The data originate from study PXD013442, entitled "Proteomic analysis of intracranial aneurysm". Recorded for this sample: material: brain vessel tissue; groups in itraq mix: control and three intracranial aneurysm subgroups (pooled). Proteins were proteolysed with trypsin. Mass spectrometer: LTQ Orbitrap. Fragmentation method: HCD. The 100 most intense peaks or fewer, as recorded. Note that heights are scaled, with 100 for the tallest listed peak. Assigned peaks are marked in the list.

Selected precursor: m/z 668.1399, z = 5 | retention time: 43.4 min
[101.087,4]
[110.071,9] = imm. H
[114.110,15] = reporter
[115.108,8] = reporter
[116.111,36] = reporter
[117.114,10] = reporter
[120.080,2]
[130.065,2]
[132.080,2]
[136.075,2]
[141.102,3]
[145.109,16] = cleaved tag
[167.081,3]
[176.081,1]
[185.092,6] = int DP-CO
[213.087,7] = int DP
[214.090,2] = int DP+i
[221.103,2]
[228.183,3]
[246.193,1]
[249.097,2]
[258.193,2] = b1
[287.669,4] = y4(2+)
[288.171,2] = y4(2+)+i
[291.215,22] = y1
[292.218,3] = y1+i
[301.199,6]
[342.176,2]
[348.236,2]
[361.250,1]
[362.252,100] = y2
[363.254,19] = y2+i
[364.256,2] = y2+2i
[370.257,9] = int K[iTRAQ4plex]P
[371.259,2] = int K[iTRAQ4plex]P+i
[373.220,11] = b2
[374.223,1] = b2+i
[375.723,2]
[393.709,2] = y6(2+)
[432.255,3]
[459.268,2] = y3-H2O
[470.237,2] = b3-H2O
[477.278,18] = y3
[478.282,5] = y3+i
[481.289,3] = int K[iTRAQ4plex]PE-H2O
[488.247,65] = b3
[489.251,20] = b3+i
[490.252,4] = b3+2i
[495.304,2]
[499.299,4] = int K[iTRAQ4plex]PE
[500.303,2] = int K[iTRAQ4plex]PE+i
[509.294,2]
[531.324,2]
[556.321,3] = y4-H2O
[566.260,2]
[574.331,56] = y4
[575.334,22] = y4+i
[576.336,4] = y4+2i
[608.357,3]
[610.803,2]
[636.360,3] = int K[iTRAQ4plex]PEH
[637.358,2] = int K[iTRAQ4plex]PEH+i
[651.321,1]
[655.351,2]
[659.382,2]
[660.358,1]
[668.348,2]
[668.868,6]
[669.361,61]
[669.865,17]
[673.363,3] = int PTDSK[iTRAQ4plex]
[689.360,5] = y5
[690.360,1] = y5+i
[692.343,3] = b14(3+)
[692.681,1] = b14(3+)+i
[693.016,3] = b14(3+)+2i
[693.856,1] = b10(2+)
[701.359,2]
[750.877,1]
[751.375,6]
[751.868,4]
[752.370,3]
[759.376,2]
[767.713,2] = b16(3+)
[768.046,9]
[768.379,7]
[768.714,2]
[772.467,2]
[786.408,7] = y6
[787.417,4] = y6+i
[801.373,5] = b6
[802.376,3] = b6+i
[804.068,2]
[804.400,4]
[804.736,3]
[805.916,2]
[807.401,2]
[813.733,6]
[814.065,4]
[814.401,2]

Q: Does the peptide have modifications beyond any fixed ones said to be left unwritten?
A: Yes. Mods: an iTRAQ 4-plex tag on the N-terminus, an iTRAQ 4-plex tag on K8, an iTRAQ 4-plex tag on K14 and an iTRAQ 4-plex tag on K24.

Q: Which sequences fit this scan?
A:
  [iTRAQ4plex]-IDDPTDSK[iTRAQ4plex]PEDWDK[iTRAQ4plex]PEHIPDPDAK[iTRAQ4plex], 99%

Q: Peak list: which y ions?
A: y1, y2, y3, y4, y5 and y6.

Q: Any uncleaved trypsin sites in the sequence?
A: Count: 0.

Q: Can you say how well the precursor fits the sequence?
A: With a calculated m/z of 668.1402, the error comes to -0.4 ppm.

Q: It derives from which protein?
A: Calreticulin (CALR, P27797), residues 225 to 248.